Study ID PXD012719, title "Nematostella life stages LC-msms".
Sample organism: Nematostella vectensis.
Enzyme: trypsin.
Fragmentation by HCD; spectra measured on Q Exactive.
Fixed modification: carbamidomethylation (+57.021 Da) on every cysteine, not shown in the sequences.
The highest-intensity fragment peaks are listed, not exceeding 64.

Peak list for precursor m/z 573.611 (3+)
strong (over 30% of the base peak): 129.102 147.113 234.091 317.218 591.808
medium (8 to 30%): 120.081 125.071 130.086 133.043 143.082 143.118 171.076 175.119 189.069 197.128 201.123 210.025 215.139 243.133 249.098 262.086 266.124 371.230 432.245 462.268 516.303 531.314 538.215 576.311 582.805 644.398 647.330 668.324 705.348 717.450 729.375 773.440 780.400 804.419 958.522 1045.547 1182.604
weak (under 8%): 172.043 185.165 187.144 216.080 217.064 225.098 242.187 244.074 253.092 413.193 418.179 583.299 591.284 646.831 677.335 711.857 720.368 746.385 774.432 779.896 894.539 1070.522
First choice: CTFQHSGQELVDGLK
Estimated confidence: confident
Mods: only the fixed ones
Formula: C73H115N21O25S
Matched intensity: 66%
Backbone bonds with an ion: 11 of 14
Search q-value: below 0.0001
Interpreted peaks:
imm. F	120.081
y1-H2O	129.102
y1-NH3	130.086
a1	133.043
y1	147.113
internal EL-CO	215.139
internal HS	225.098
a2	234.091
y2-H2O	242.187
internal EL	243.133
b2-H2O	244.074
b2	262.086
internal QH	266.124
y3	317.218
internal FQH	413.193
y4	432.245
y5	531.314
b9^2+	538.215
y11-H2O^2+	582.805
y11-NH3^2+	583.299
y11^2+	591.808
y6	644.398
y12-H2O^2+	646.831
y12-NH3^2+	647.330
y13-H2O^2+	720.368
y13^2+	729.375
y7	773.440
y14^2+	779.896
y14^2+ M+1	780.400
y9	958.522
y10	1045.547
y11	1182.604